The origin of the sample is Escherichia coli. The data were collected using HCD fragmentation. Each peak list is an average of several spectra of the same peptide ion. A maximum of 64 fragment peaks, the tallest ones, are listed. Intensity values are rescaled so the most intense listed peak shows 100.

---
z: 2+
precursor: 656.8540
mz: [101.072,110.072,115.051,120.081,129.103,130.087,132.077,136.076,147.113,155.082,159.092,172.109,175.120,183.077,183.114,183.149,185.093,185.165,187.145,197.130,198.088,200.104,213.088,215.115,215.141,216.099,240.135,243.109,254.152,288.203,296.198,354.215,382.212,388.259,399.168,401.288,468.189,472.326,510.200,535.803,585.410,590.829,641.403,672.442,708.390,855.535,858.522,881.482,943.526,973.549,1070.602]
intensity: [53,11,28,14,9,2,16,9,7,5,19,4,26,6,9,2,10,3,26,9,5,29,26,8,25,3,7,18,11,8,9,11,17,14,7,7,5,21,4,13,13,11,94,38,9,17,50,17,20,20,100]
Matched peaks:
175.120	y(1) +R
288.203	y(2) +L
401.288	y(3) +L
472.326	y(4) +A
585.410	y(5) +I
672.442	y(6) +S
858.522	y(7) +W
973.549	y(8) +D
1070.602	y(9) +P
535.803	y(9)^2
115.051	b(1) +(+43.01)-A
243.109	b(2) +Q
590.829	y(10)-H2O^2
215.115	a(2)
185.093	internal-PD-CO
213.088	internal-PD
399.168	internal-PDW
101.072	imm Q
159.092	imm W
Best candidate: (+43.01)-AQPDWSIALLR
Chance of being right: 99%
Mods: carbamylation on the N-terminus
Calculated mass: 1311.6935 Da
Share of listed intensity explained: 53%
Protein: UDP-glucose 4-epimerase (galE, P09147)
Taxon: Escherichia coli